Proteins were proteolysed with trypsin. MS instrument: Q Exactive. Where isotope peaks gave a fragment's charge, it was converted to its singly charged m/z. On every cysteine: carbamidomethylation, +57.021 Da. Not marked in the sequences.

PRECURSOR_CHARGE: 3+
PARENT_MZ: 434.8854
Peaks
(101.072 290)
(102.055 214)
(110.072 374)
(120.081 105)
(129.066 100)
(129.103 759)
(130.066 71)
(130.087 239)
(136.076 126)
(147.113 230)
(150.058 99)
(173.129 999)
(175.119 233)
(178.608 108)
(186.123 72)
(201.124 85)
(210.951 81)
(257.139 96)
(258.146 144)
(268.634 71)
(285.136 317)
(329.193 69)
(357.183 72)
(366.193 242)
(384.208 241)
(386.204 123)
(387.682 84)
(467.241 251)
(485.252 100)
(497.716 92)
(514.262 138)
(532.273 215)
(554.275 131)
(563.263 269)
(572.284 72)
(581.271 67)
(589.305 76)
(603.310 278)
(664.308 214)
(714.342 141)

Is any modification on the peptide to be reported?
No modifications to list.

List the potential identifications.
HFVTSQAEQQK
Probability correct: 0.99

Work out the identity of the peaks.
147.113 → y1
532.273 → y4
603.310 → y5
366.193 → y6++
285.136 → b2
384.208 → b3
485.252 → b4
572.284 → b5
129.103 → y1-H2O
130.087 → y1-NH3
258.146 → y2-NH3
386.204 → y3-NH3
514.262 → y4-H2O
714.342 → y6-NH3
357.183 → y6-H2O++
467.241 → b4-H2O
554.275 → b5-H2O
257.139 → a2
173.129 → internal VT-CO
201.124 → internal VT
101.072 → imm. Q
102.055 → imm. E
110.072 → imm. H
120.081 → imm. F